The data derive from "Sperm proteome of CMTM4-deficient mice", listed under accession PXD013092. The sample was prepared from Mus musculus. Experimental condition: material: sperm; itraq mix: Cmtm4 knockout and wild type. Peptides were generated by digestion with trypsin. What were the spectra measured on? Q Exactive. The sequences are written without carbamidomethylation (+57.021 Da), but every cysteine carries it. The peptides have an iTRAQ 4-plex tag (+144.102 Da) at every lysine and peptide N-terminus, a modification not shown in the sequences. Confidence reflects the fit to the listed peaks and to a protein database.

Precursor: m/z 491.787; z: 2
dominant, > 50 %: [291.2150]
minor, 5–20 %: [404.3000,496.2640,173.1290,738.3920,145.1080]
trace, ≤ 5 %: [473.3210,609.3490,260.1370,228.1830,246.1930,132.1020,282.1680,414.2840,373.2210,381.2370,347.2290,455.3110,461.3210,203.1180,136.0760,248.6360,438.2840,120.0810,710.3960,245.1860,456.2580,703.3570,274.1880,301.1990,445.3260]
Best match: HVDLEIL [very likely]
PTMs: only the fixed ones | Matched intensity: 18% | Bond coverage: 6 of 6 | Source protein: Proton-coupled zinc antiporter SLC30A9, mitochondrial (Slc30a9, Q5IRJ6) | Species: Mus musculus | Observed mass: 981.559 Da | Residues whose order the peaks leave open: none
Assignments: 132.1020 y1, 145.1080 cleaved tag, 245.1860 y2, 282.1680 b1, 381.2370 b2, 496.2640 b3, 609.3490 b4, 710.3960 a5, 738.3920 b5